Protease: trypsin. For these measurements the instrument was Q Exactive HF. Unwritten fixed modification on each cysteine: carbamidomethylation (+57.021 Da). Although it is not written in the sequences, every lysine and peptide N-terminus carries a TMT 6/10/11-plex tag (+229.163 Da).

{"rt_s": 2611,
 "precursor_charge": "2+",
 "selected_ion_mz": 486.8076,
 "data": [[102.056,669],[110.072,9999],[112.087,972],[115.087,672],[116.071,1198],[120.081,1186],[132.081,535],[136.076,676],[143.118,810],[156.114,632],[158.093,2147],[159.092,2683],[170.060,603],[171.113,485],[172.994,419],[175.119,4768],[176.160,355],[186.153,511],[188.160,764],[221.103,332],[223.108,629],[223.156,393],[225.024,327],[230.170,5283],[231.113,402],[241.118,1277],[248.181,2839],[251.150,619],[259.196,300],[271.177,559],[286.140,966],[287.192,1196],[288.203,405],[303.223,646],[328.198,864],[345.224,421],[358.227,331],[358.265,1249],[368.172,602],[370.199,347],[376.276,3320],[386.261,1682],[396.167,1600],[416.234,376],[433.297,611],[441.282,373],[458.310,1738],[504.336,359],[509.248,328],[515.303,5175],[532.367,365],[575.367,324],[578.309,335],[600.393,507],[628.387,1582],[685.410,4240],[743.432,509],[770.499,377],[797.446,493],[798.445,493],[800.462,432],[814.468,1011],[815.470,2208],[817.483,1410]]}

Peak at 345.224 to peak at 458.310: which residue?
The gap comes to 113.086. The residue that fits is leucine or isoleucine (L/I), residue mass 113.084.

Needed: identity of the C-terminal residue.
That is arginine (R).

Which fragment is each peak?
230.170 cleaved tag, 515.303 b(3), 175.119 y(1), 685.410 b(5), 158.093 y(1)-NH3, 458.310 y(4), 386.261 b(2), 628.387 b(4), 358.265 a(2), 287.192 b(1), 112.087 imm(R-NH3), 328.198 y(3)-NH3, 102.056 imm(E), 271.177 y(2)-NH3, 600.393 a(4), 345.224 y(3), 288.203 y(2), 441.282 y(4)-NH3, 259.196 a(1)

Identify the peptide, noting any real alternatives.
GVELGLR
Confidence in the match: 0.99

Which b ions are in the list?
b1, b2, b3, b4 and b5.

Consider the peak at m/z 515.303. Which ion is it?
The signal at m/z 515.303 corresponds to b(3), namely the first 3 residues (GVE), charge 1+.

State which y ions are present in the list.
y1, y2, y3 and y4.

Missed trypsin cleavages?
No missed cleavages.